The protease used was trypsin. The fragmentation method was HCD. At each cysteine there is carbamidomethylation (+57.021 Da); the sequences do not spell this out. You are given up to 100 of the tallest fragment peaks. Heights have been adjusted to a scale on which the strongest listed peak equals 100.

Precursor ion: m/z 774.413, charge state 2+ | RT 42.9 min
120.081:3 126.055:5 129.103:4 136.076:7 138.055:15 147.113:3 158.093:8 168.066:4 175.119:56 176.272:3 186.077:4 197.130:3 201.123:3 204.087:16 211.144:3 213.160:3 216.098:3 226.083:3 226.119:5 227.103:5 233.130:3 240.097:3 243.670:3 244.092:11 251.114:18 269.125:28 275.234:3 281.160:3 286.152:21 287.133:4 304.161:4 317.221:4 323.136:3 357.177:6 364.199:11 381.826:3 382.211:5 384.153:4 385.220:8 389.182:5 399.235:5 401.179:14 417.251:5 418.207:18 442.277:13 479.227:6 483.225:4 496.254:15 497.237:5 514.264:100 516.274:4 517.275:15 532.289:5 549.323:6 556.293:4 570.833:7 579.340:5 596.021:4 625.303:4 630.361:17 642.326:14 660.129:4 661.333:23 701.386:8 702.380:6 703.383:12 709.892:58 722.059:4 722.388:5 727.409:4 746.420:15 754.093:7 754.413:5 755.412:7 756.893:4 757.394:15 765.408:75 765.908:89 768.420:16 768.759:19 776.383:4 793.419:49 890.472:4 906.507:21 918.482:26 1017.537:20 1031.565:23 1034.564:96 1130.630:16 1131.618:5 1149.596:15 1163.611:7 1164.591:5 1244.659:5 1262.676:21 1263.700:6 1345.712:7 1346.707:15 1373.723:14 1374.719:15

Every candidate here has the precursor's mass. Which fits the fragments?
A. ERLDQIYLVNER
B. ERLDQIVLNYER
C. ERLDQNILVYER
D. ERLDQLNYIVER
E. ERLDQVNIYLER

Chosen: A (ERLDQIYLVNER). Looking at matched b and y ions, we get 22 for A, 15 for B, 13 for C, 15 for D and 14 for E.

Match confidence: 0.99
Peaks accounted for:
| m/z | ion |
|---|---|
| 175.119 | y_1 |
| 304.161 | y_2 |
| 418.207 | y_3 |
| 517.275 | y_4 |
| 630.361 | y_5 |
| 793.419 | y_6 |
| 906.507 | y_7 |
| 1034.564 | y_8 |
| 1149.596 | y_9 |
| 1262.676 | y_10 |
| 709.892 | y_11^2 |
| 286.152 | b_2 |
| 399.235 | b_3 |
| 514.264 | b_4 |
| 642.326 | b_5 |
| 755.412 | b_6 |
| 918.482 | b_7 |
| 1031.565 | b_8 |
| 516.274 | b_8^2 |
| 1130.630 | b_9 |
| 1244.659 | b_10 |
| 1373.723 | b_11 |
| 158.093 | y_1-17 |
| 287.133 | y_2-17 |
| 401.179 | y_3-17 |
| 776.383 | y_6-17 |
| 1017.537 | y_8-17 |
| 701.386 | y_11-17^2 |
| 269.125 | b_2-17 |
| 382.211 | b_3-17 |
| 496.254 | b_4-18 |
| 497.237 | b_4-17 |
| 625.303 | b_5-17 |
| 727.409 | a_6 |
| 890.472 | a_7 |
| 1345.712 | a_11 |
| 765.408 | p-18^2 |
| 765.908 | p-17^2 |
| 213.160 | internal LV |
| 216.098 | internal DQ-28 |
| 244.092 | internal DQ |
| 357.177 | internal LDQ |
| 385.220 | internal RLD |
| 136.076 | immonium Y |
| 1374.719 | b_11 13C |